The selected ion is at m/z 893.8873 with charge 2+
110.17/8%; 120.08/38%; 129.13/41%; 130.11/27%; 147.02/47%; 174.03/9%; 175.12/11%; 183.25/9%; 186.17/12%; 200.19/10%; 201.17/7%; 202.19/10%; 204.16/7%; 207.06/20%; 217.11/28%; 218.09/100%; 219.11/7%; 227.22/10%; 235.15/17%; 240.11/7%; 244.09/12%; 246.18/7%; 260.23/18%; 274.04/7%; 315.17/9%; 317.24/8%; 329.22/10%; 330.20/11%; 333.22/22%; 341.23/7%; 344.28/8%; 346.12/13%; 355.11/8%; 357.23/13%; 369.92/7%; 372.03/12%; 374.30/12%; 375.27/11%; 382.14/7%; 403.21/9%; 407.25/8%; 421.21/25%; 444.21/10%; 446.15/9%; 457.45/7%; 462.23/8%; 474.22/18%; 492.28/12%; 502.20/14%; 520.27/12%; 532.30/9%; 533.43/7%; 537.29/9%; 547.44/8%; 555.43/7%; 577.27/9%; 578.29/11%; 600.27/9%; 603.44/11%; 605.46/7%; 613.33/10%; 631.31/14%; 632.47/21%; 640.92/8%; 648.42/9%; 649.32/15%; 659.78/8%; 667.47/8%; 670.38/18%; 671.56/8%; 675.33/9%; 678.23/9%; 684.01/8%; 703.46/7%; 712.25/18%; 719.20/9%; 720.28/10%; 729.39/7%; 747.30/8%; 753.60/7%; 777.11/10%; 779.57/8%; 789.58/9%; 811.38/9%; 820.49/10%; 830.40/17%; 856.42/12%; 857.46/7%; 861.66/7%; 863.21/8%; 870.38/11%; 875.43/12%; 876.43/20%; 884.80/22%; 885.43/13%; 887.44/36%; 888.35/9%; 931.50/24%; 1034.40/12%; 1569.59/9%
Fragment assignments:
y1 147.02
y2 218.09
y3 333.22
y4 462.23
y5 577.27
y7 830.40
y8 887.44
y9 1034.40
y11^2+ 684.01
y14^2+ 820.49
b2 235.15
b4 421.21
b13 1569.59
y1-H2O 129.13
y2-H2O 200.19
y3-H2O 315.17
y8-NH3 870.38
y12-H2O^2+ 703.46
b2-H2O 217.11
b3-H2O 346.12
b4-H2O 403.21
a2 207.06
y4-H2O or y8^2+ 444.21
precursor-H2O^2+ 884.80
y8 isotope 888.35
Best candidate: FSEGW[+31.9898]NFGPRDEDAK [probable]
Mass error: +0.3 ppm
Backbone bonds with an ion: 11 of 14
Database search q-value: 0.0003
Measured neutral mass: 1785.760 Da
Order not shown by the fragments: E3-G4, W5-N6, P9-R10

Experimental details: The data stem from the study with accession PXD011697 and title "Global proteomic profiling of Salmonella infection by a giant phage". Sample details: organism: Salmonella enterica serovar Typhimurium; material: cells; medium: M9CA medium with glucose. The sample was digested using trypsin. The measurements were made on Orbitrap Fusion Lumos. Fragment m/z values are accurate only to about 0.5.